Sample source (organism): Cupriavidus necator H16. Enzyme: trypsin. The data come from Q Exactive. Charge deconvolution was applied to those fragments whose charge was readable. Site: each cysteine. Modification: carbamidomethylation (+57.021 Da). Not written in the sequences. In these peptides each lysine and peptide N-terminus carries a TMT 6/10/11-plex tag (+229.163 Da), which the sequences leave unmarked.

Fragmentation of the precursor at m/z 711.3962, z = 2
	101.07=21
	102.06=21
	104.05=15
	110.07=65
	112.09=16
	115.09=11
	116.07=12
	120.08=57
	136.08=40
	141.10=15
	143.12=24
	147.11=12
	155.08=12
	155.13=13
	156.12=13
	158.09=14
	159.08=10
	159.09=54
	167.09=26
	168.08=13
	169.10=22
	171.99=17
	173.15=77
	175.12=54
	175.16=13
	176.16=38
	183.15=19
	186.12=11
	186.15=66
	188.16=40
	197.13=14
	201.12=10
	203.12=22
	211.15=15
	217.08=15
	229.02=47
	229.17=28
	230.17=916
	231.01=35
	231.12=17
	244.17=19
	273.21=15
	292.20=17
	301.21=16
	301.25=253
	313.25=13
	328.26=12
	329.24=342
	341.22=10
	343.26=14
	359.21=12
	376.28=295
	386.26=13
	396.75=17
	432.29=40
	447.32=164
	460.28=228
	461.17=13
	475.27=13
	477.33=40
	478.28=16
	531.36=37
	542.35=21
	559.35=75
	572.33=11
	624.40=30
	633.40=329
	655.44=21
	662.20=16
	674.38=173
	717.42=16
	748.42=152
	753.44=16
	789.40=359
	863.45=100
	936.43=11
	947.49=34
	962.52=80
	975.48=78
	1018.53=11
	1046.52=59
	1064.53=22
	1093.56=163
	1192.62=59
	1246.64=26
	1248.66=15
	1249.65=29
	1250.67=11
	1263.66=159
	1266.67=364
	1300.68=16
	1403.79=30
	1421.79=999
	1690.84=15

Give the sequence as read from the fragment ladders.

For precursor m/z 711.3962 and charge 2+: neutral mass 1420.778 Da.

y ladder as read from the C-terminus, with water plus a proton (19.018) as the base:
y1 376.28: +357.26 = K(+229.16)
y2 447.32: +71.04 = A
y3 633.40: +186.08 = W
y4 748.42: +115.02 = D
y5 863.45: +115.03 = D
y6 962.52: +99.07 = V
y7 1093.56: +131.04 = M
What remains between the final y ion and the whole peptide (MH+)? 328.23 = V with the terminal +229.16

Starting from a proton (1.007), the b series reads from the N-terminus:
b1 329.24: +328.23 = V with the terminal +229.16
b2 460.28: +131.04 = M
b3 559.35: +99.07 = V
b4 674.38: +115.03 = D
b5 789.40: +115.02 = D
b6 975.48: +186.08 = W
b7 1046.52: +71.04 = A
Spacing between the final b ion and MH+ minus water: 357.25 = K(+229.16)

The peptide assignment is VMVDDWAK, for which the calculated mass is 1420.779 Da.

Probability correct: 0.99
Peak identities: 104.05 imm(M), 159.09 imm(W), 203.12 int MV-CO, 230.17 cleaved tag, 231.12 int MV, 301.25 a1+, 329.24 b1+, 376.28 y1+, 432.29 a2+, 447.32 y2+, 460.28 b2+, 461.17 int MVDD, 531.36 a3+, 559.35 b3+, 633.40 y3+, 674.38 b4+, 748.42 y4+, 789.40 b5+, 863.45 y5+, 947.49 a6+, 962.52 y6+, 975.48 b6+, 1018.53 a7+, 1046.52 b7+, 1093.56 y7+, 1421.79 p+